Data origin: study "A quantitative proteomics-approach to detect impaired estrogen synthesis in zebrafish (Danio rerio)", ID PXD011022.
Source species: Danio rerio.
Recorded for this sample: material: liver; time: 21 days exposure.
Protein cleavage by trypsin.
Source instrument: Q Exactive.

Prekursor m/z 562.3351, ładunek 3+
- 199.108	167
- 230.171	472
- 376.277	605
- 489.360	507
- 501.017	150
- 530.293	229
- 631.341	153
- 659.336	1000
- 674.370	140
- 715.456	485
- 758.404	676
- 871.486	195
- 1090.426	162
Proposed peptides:
* (tmt)-WNEVIVPEIK(tmt), very strong, 99%
Elemental formula: C74[13C]8H131N15[15N]2O20
Monoisotopic mass: 1683.9965 Da
Precursor error: -7.7 ppm
Intensity explained: 87%
Cleavages seen: 7 of 9
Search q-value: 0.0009
Protein match: Phosphoglycerate mutase (pgam2, Q7T3G4)
Neutral mass: 1683.983 Da
Stretches of unproven order: W1-N2, P7-E8
Peak identities:
- 199.108	167 "unknown"
- 230.171	472 "intact tag"
- 376.277	605 "y1"
- 489.360	507 "y2"
- 501.017	150 "unknown"
- 530.293	229 "b2"
- 631.341	153 "a3"
- 659.336	1000 "b3"
- 674.370	140 "unknown"
- 715.456	485 "y4"
- 758.404	676 "b4"
- 871.486	195 "b5"
- 1090.426	162 "unknown"